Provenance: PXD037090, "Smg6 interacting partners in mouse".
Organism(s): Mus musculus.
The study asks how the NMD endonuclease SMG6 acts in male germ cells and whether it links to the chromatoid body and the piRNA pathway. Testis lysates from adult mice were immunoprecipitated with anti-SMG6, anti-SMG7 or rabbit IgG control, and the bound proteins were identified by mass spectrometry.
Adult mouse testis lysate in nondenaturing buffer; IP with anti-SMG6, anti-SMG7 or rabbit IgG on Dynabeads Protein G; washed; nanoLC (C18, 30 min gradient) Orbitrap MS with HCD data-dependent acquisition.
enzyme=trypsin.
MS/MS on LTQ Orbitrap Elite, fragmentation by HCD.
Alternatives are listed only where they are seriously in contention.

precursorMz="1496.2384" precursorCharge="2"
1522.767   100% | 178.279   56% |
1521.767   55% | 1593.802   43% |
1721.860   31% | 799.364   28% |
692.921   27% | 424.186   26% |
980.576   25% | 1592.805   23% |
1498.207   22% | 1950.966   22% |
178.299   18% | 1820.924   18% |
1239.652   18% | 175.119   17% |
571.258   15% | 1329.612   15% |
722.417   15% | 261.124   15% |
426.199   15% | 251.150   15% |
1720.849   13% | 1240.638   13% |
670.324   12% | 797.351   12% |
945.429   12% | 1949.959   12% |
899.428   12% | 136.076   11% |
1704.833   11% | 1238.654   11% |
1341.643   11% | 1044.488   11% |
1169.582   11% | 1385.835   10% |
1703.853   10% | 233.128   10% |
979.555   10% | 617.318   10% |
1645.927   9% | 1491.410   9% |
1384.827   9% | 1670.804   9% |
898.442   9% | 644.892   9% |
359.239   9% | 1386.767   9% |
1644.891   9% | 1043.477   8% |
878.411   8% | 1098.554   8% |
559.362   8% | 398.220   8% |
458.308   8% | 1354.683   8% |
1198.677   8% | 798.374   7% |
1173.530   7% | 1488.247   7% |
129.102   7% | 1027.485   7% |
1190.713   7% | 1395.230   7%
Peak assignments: y14 iso1 at 1522.767, y14 at 1521.767, y15 iso1 at 1593.802, int. PYYFVE at 799.364, int. PYY at 424.186, y15 at 1592.805, y1 at 175.119, int. PYYF at 571.258, y6 at 722.417, y16 at 1720.849, int. PYYFV at 670.324, b6 at 797.351, Y immonium at 136.076, y11 at 1238.654, y9 at 979.555, y3 at 359.239, y4 at 458.308
Assignment: LMEPYYFVEVQAPADC(+57.02)VSAVYTVLAR, probability 90%
Mass error: +2.2 ppm
Bonds covered: 10 of 25
Protein match: 116 kDa U5 small nuclear ribonucleoprotein component (Eftud2, O08810)
Residues whose order the peaks leave open: L1-Y6, F7-V10, P13-D15, C16-V17, S18-V20, Y21-T22, L24-A25